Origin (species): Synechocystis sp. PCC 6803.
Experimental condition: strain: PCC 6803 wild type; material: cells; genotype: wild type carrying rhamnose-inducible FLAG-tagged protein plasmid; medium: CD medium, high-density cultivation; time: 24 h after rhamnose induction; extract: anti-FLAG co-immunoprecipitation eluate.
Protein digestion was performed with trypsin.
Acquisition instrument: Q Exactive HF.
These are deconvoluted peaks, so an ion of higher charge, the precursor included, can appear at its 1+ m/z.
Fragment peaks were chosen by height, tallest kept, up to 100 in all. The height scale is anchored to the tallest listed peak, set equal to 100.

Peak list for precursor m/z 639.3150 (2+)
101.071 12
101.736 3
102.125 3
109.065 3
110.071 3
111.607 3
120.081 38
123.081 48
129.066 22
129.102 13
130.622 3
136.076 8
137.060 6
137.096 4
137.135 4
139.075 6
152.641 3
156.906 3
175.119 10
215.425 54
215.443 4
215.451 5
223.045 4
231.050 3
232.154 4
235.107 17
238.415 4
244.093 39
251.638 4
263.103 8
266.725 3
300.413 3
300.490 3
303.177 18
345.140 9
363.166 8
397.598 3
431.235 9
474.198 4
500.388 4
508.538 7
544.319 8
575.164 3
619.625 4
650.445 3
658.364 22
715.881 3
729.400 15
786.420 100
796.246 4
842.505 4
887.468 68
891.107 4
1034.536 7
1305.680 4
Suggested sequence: GADFTGANLQGAR
ID confidence: 0.99
Other contenders: none
PTMs: none
Calculated monoisotopic mass: 1276.6160 Da
Explained intensity: 60%
Bond coverage: 10 of 12
Taxon: Synechocystis sp.
Neutral mass: 1276.615 Da
Order taken from the database: G1-A2, G11-A12
Peak labels:
786.420,y8
887.468,y9
244.093,b3
120.081,imm. F
658.364,y6
129.066,b2
303.177,y3
235.107,int. DF-CO
729.400,y7
101.071,a2
175.119,y1
431.235,y4
263.103,int. DF
544.319,y5
1034.536,y10
474.198,b5-H2O